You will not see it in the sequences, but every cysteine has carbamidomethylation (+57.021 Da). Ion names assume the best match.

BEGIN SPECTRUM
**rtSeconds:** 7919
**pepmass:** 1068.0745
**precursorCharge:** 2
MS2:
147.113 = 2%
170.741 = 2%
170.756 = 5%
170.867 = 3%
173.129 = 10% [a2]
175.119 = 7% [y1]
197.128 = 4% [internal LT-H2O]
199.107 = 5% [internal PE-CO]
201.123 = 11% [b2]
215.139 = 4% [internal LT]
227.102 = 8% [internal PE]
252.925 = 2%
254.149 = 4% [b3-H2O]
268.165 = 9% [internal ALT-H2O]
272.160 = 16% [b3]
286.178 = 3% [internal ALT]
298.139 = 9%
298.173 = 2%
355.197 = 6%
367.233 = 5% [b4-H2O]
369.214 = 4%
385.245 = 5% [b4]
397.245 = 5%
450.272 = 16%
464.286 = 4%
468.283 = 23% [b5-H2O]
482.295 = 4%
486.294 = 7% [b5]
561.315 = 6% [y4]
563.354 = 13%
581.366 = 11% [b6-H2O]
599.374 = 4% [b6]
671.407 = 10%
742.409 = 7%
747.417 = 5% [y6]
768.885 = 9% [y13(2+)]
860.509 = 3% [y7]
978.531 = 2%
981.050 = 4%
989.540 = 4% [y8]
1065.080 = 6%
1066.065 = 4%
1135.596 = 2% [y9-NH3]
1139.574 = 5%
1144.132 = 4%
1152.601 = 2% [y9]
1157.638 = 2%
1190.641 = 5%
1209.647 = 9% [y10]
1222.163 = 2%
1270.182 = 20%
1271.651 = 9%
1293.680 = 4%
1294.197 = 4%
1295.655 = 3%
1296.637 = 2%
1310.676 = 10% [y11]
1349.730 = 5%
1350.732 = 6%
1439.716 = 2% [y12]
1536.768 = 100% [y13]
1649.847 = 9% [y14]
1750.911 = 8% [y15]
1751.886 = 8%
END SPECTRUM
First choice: TVALTLPETGYELSVTWVR
Certainty: firm
Next best: none
PTMs: none
Chemical formula: C98H155N23O30
Monoisotopic mass: 2134.1310 Da
Matched intensity: 62%
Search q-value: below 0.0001
Neutral mass: 2134.134 Da

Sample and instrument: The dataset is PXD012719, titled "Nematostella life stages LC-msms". The biological source of the sample is Nematostella vectensis. Digestion protease: trypsin. MS instrument: Q Exactive | fragmentation: HCD.